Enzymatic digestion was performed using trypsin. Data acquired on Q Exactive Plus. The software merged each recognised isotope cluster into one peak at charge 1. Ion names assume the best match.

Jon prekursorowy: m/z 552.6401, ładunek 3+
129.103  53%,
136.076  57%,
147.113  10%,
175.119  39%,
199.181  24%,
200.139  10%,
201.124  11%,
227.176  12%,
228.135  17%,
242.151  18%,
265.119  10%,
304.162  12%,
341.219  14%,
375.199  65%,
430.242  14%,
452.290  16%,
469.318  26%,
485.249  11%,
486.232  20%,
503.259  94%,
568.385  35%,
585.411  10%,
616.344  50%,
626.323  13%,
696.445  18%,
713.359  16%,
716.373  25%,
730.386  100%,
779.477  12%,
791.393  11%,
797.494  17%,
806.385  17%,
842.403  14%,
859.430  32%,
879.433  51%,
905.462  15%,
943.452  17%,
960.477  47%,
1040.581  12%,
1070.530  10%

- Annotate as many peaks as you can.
  y1 175.12
y2 304.16
y3 375.20
y4 503.26
y5 616.34
y6 730.39
y7 859.43
y8 960.48
b4 469.32
b5 568.39
b6 696.45
b7 797.49
b9 1040.58
y4-H2O 485.25
y4-NH3 486.23
y6-NH3 713.36
y7-NH3 842.40
y8-NH3 943.45
y9-H2O 1070.53
b4-NH3 452.29
b7-H2O 779.48
int. QV-CO 200.14
int. QV 228.14
int. LQ 242.15
int. VLQ 341.22

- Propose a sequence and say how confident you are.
  KVLQVQTENLQAER
How sure: high, 99%
Other contenders: none